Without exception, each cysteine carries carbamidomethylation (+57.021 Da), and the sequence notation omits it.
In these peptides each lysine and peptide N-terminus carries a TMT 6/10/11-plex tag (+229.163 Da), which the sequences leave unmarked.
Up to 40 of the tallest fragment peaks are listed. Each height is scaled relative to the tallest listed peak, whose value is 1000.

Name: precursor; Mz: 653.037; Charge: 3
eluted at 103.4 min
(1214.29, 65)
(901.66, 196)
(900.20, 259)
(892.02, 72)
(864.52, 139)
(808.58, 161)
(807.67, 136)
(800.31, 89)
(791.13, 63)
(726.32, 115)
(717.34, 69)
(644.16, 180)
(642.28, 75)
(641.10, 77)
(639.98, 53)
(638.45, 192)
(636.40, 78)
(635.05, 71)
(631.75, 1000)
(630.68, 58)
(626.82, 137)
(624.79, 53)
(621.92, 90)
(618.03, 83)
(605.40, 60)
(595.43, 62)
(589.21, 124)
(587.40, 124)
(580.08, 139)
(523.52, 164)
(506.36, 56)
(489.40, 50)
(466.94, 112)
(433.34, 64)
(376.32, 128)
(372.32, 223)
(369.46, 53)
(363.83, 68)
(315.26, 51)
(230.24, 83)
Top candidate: IYVYSFPDNPRK 0.99
Mods: only the fixed ones | Calculated monoisotopic mass: 1956.0875 Da | Share of listed intensity explained: 16% | Bond coverage: 5 of 11 | Protein: WD repeat domain phosphoinositide-interacting protein 4 (WDR45, Q9Y484) | Position in protein: 123-134 | Neutral mass: 1956.089 Da | Residues whose order the peaks leave open: I1-Y2, S5-D8, N9-R11
Explained peaks: y4++ = 372.32, y1 = 376.32, b3-H2O = 587.40, y10++ or y4-NH3 = 726.32, y10-H2O++ = 717.34, y8++ = 595.43, b3 = 605.40, b2 = 506.36

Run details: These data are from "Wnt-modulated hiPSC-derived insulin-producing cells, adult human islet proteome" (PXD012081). The analysed material came from Homo sapiens. Recorded for this sample: run type: fraction series; material: hiPSC-derived pancreatic endocrine cells and adult pancreatic islets (mixed in TMT pool); extract: basic pH reversed-phase peptide fraction. Cleavage enzyme: trypsin. For these measurements the instrument was Orbitrap Fusion and fragmentation was done by CID. Fragments were measured at unit resolution, so match them within 0.5 m/z.